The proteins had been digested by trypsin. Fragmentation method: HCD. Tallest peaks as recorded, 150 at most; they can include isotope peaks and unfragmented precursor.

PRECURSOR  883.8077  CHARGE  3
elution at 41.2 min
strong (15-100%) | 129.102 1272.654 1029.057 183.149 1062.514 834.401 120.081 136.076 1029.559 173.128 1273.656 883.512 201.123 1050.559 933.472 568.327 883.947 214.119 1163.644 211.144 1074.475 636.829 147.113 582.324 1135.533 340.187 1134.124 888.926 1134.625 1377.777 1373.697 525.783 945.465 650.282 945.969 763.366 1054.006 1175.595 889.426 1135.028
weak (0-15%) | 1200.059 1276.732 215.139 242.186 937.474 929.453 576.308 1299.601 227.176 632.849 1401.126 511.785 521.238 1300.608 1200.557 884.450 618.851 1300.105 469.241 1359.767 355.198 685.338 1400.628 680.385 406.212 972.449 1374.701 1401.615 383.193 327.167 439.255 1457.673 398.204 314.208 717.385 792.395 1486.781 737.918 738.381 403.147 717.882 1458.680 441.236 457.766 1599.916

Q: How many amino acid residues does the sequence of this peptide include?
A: Number of residues: 23.

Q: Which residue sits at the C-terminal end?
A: K, that is, lysine.

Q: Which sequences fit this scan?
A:
* VNVTHKEEIILTPIEVAIEDMQK (99%)

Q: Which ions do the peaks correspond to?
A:
129.102 → y(1)-H2O
147.113 → y(1)
173.128 → int VT-CO
183.149 → int PI-CO
201.123 → int VT
211.144 → int PI
214.119 → b(2)
215.139 → int LT
227.176 → int II
340.187 → int PIE
406.212 → y(3)
439.255 → int PIEV
441.236 → int TPIE
469.241 → b(8)++
521.238 → y(4)
525.783 → b(9)++
582.324 → b(10)++
636.829 → y(11)++
650.282 → y(5)
680.385 → b(12)-H2O++
737.918 → b(13)++
763.366 → y(6)
834.401 → y(7)
933.472 → y(8)
937.474 → b(8)
1050.559 → b(9)
1062.514 → y(9)
1163.644 → b(10)
1175.595 → y(10)
1272.654 → y(11)
1273.656 → y(11) isotope
1276.732 → b(11)
1359.767 → b(12)-H2O
1373.697 → y(12)
1374.701 → y(12) isotope
1377.777 → b(12)
1486.781 → y(13)

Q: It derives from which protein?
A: Dedicator of cytokinesis protein 7 (DOCK7, Q96N67), residues 1980 to 2002.